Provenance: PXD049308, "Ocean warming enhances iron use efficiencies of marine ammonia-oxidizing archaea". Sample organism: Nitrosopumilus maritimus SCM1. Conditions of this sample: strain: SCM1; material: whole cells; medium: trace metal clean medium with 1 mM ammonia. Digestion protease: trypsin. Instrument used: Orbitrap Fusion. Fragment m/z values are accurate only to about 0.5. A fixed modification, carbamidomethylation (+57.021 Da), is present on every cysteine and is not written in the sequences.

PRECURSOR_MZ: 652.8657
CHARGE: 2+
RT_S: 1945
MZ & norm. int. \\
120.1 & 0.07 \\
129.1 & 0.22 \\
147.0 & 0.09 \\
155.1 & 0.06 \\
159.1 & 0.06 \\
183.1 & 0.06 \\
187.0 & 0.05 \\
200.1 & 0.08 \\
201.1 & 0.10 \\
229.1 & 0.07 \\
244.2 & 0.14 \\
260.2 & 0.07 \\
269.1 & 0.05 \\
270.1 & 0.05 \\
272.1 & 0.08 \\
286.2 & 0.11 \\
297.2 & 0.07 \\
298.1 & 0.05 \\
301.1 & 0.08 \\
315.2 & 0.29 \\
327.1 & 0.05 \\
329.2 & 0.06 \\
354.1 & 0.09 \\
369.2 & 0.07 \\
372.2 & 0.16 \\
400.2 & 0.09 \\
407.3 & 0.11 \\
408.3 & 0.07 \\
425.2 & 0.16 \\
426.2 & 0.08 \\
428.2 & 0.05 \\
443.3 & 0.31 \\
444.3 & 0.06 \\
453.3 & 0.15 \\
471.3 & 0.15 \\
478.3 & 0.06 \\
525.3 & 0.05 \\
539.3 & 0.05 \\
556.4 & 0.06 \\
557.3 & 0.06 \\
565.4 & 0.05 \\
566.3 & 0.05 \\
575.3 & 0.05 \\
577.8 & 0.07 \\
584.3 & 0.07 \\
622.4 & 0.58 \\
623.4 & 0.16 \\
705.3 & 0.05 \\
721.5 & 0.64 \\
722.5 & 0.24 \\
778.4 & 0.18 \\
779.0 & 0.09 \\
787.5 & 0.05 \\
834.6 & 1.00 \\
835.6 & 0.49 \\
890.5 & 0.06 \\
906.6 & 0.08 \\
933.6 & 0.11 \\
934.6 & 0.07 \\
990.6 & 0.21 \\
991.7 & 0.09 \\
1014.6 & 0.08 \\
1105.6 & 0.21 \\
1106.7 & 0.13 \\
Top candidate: AGADGVIVGSAFLK
Confidence in the match: high
Mods: none; Elemental formula: C59H97N15O18; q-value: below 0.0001; Neutral mass: 1303.717 Da; Order not shown by the fragments: A1-G2
Peak annotations: 147.0 [y1] | 260.2 [y2] | 407.3 [y3] | 478.3 [y4] | 565.4 [y5] | 622.4 [y6] | 721.5 [y7] | 834.6 [y8] | 933.6 [y9] | 990.6 [y10] | 1105.6 [y11] | 129.1 [b2] | 200.1 [b3] | 315.2 [b4] | 372.2 [b5] | 471.3 [b6] | 584.3 [b7] | 297.2 [b4-H2O] | 354.1 [b5-H2O] | 453.3 [b6-H2O] | 443.3 [a6] | 556.4 [a7] | 120.1 [immonium F] | 623.4 [y6 iso1] | 835.6 [y8 iso1] | 934.6 [y9 iso1] | 991.7 [y10 iso1] | 1106.7 [y11 iso1]